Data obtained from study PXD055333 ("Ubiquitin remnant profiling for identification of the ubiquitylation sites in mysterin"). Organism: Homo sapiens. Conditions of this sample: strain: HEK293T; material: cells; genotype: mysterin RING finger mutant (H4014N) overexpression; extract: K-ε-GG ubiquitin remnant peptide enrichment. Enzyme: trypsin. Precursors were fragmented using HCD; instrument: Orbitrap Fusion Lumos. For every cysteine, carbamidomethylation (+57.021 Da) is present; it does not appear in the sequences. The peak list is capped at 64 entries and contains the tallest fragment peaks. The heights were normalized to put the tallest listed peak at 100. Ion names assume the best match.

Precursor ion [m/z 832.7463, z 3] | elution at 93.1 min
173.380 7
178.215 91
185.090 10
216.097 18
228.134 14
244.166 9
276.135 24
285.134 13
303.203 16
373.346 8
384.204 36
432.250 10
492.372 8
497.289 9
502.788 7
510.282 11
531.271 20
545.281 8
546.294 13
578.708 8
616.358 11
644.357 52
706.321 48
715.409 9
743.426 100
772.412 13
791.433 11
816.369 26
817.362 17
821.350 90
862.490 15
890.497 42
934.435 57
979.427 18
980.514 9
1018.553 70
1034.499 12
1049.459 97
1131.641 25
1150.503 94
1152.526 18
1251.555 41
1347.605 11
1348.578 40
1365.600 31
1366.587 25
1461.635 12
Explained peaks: b6 = 743.426; y9 = 1049.459; y10 = 1150.503; y7 = 821.350; b8 = 1018.553; y8 = 934.435; b5 = 644.357; y6 = 706.321; b7 = 890.497; y11 = 1251.555; y12-NH3 = 1348.578; b3 = 384.204; y12 = 1365.600; b9 = 1131.641; FQ internal = 276.135; b4 = 531.271; NT internal = 216.097; y3 = 303.203; LN internal = 228.134; FH internal = 285.134; y5 = 546.294; a5 = 616.358; y4 = 432.250; HFLV internal = 497.289
Candidate: VFHFLVFQLNTTDLDCNEGVK
Conf.: confident, 99%
Mods: only the fixed ones
Monoisotopic mass: 2495.2155 Da
Matched intensity: 73%
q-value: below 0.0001
Source protein: Large ribosomal subunit protein mL37 (MRPL37, Q9BZE1)
Neutral mass: 2495.217 Da
Order not shown by the fragments: V1-H3, G19-K21